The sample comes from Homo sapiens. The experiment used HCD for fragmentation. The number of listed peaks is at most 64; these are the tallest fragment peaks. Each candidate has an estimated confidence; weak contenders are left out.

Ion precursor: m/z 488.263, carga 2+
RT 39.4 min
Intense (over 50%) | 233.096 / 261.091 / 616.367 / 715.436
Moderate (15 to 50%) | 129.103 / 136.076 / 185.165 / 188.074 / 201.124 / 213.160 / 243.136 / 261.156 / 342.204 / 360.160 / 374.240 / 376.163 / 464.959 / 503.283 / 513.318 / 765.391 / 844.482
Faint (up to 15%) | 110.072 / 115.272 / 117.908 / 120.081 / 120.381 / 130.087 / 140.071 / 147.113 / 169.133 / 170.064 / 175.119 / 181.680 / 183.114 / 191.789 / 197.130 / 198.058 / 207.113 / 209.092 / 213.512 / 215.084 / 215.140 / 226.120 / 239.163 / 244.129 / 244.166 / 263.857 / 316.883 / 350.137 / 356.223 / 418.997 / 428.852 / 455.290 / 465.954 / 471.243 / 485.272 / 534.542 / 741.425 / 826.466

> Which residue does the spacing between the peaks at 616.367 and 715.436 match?
The match is valine (V): gap 99.069, residue mass 99.068.

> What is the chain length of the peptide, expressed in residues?
8 residues in total.

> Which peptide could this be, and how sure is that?
MEVIELNK, probability 0.99

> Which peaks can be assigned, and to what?
y1-18 129.103, y1-17 130.087, y1 147.113, VI-28 internal 185.165, VI internal 213.160, IE-28 internal 215.140, a2 233.096, IE internal 243.136, y2-17 244.129, b2 261.091, y2 261.156, EVI internal 342.204, b3 360.160, y3 374.240, VIEL internal 455.290, EVIE internal 471.243, y4-18 485.272, y4 503.283, y5 616.367, y6 715.436, y7-18 826.466, y7 844.482